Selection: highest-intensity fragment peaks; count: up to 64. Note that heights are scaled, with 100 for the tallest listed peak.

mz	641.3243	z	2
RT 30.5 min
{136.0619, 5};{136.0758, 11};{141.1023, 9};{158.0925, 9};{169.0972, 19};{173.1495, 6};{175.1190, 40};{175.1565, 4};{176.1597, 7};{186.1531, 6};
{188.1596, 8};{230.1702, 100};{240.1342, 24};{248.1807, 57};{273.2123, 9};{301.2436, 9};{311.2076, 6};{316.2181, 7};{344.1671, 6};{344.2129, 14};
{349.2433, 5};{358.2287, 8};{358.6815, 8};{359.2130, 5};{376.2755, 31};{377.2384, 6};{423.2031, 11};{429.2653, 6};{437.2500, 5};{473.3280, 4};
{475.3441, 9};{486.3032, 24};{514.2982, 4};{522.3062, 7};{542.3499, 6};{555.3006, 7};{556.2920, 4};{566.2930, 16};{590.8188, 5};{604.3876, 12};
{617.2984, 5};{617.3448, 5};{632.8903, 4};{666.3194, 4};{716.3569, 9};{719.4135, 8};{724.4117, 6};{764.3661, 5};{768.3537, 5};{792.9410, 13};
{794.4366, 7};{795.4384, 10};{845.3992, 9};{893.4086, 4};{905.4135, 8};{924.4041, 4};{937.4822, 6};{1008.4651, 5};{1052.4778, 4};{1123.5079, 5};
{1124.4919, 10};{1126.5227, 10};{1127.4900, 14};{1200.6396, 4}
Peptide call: (tmt)-FHSDEYVR (99%)
Chemical formula: C55[13C]4H85N14[15N]O17
Backbone bonds with an ion: 6 of 7
Precursor neutral mass: 1280.634 Da
Stretches of unproven order: S3-D4
Marked peaks: 175.1190: y1; 437.2500: y3; 566.2930: y4; 768.3537: y6; 905.4135: y7; 377.2384: b1; 514.2982: b2; 716.3569: b4; 358.6815: b4(2+); 845.3992: b5; 423.2031: b5(2+); 1008.4651: b6; 158.0925: y1-NH3; 349.2433: a1; 486.3032: a2; 136.0758: immonium Y; 230.1702: tag ion
Likely also present: (tmt)-EEEFENTR (2+, m/z 641.81): 617.2984: b3; 666.3194: y5; 764.3661: b4; 893.4086: b5; 924.4041: y7

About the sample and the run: The origin of the sample is Drosophila melanogaster. Experimental condition: run type: fraction series; strain: w1118; material: thorax (skeletal muscle), male; mixed conditions: age 1 week and 8 weeks; fraction: 13. Cleaved with trypsin. Mass spectrometer Orbitrap Fusion, fragmentation HCD.